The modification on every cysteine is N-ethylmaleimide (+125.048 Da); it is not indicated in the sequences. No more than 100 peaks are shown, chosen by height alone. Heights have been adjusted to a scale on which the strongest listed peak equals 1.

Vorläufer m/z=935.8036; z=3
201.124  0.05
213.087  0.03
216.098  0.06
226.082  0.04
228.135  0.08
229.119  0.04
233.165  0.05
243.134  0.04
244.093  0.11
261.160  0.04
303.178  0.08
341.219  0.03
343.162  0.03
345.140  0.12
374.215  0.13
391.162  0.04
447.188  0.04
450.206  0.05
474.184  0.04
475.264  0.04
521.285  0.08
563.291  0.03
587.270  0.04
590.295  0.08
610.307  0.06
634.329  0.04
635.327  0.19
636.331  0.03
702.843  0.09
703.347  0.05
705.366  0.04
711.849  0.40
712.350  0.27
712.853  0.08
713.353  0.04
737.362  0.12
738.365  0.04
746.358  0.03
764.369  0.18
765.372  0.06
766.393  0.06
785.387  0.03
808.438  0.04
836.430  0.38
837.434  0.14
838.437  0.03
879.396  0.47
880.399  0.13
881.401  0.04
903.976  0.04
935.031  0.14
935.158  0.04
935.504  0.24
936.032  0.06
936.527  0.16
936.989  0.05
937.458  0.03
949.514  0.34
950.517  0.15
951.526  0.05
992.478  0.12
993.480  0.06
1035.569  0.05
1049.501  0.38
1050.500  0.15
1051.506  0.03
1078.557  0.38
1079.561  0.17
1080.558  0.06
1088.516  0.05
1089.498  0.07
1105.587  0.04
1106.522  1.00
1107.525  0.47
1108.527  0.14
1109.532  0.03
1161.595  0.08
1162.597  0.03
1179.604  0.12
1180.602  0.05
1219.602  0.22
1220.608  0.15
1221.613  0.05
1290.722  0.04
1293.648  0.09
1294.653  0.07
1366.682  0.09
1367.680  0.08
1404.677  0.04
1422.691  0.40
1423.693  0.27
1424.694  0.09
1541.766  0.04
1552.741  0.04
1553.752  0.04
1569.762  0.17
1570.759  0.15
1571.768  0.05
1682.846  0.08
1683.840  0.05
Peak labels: 201.124 internal LD-CO, 216.098 internal TN, 226.082 internal NE-H2O, 228.135 internal LGG, 229.119 internal LD, 233.165 internal FL-CO, 243.134 internal LE, 244.093 internal NE, 261.160 internal FL, 303.178 y2, 341.219 internal LGGL, 343.162 internal GGLD, 345.140 internal ETN, 374.215 y3, 391.162 internal NEF, 474.184 internal ETNE, 475.264 b4-NH3, 521.285 y4, 590.295 b5-NH3, 610.307 y11++, 635.327 y5, 636.331 y5 isotope, 711.849 b12-NH3++, 712.350 b12-NH3++ isotope, 712.853 b12-NH3++ 2nd isotope, 713.353 b12-NH3++ 3rd isotope, 737.362 b6-NH3, 738.365 b6-NH3 isotope, 746.358 y6-H2O, 764.369 y6, 765.372 y6 isotope, 785.387 b13-NH3++, 836.430 b7-NH3, 837.434 b7-NH3 isotope, 838.437 b7-NH3 2nd isotope, 879.396 y7, 880.399 y7 isotope, 881.401 y7 2nd isotope, 949.514 b8-NH3, 950.517 b8-NH3 isotope, 951.526 b8-NH3 2nd isotope, 992.478 y8, 993.480 y8 isotope, 1049.501 y9, 1050.500 y9 isotope, 1051.506 y9 2nd isotope, 1078.557 b9-NH3, 1079.561 b9-NH3 isotope, 1080.558 b9-NH3 2nd isotope, 1088.516 y10-H2O, 1089.498 y10-NH3, 1106.522 y10, 1107.525 y10 isotope, 1108.527 y10 2nd isotope, 1109.532 y10 3rd isotope, 1179.604 b10-NH3, 1180.602 b10-NH3 isotope, 1219.602 y11, 1220.608 y11 isotope, 1221.613 y11 2nd isotope, 1293.648 b11-NH3, 1294.653 b11-NH3 isotope, 1366.682 y12, 1367.680 y12 isotope, 1422.691 b12-NH3, 1423.693 b12-NH3 isotope, 1424.694 b12-NH3 2nd isotope, 1569.762 b13-NH3, 1570.759 b13-NH3 isotope, 1571.768 b13-NH3 2nd isotope, 1682.846 b14-NH3, 1683.840 b14-NH3 isotope
Sequence: QLLHDFVLETNEFLGGLDENFAQR, probability 0.99
Chemical formula: C126H189N33O40 | Precursor mass error: +4.3 ppm | Share of listed intensity explained: 85% | Protein match: C11.1, isoform A (c11.1, Q9W350) | Taxon: Drosophila melanogaster | Precursor neutral mass: 2804.389 Da | Stretches of unproven order: Q1-E12, Q23-R24

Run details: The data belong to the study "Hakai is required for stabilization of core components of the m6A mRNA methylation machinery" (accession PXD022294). Species of origin: Drosophila melanogaster. Experimental condition: strain: S2R+; material: cells; genotype: control knockdown (lacZ dsRNA). The digest was prepared with trypsin. Measured on Q Exactive Plus (HCD).